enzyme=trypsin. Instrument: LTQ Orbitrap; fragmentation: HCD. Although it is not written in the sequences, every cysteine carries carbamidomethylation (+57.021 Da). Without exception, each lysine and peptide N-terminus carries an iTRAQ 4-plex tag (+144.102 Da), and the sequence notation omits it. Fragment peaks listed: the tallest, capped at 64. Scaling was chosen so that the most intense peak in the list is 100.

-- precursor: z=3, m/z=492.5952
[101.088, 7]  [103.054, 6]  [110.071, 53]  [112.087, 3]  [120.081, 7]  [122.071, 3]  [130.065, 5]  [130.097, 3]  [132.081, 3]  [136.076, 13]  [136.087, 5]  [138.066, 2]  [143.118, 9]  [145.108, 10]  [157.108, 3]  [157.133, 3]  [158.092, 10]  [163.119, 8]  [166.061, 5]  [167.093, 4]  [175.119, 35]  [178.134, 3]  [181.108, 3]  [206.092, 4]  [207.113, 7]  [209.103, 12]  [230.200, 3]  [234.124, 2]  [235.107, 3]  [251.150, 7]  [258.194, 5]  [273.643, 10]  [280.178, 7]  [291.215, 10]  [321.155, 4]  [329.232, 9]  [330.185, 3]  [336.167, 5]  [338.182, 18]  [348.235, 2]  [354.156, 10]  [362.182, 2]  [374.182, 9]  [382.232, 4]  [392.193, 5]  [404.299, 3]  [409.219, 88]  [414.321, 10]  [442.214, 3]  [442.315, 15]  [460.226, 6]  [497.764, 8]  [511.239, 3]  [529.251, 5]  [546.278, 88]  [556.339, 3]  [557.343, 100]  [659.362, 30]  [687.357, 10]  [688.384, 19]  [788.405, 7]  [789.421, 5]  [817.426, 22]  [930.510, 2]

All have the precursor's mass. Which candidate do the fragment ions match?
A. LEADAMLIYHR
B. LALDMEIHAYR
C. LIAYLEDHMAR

LALDMEIHAYR, choice B. Per candidate, the matched b and y ions number 2 for A, 16 for B and 3 for C.

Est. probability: 99%
Peak labels: 110.071 = imm. H | 112.087 = imm. R-17 | 136.076 = imm. Y | 145.108 = cleaved tag | 157.108 = y1-18 | 158.092 = y1-17 | 175.119 = y1 | 181.108 = internal-HA-28 | 207.113 = internal-AY-28 | 209.103 = internal-HA | 230.200 = a1 | 235.107 = internal-AY | 251.150 = internal-IH | 258.194 = b1 | 273.643 = y4^2 | 321.155 = y2-17 | 329.232 = b2 | 330.185 = y5^2 | 338.182 = y2 | 392.193 = y3-17 | 409.219 = y3 | 414.321 = a3 | 442.315 = b3 | 460.226 = y7^2 | 529.251 = y4-17 | 546.278 = y4 | 557.343 = b4 | 659.362 = y5 | 688.384 = b5 | 788.405 = y6 | 817.426 = b6 | 930.510 = b7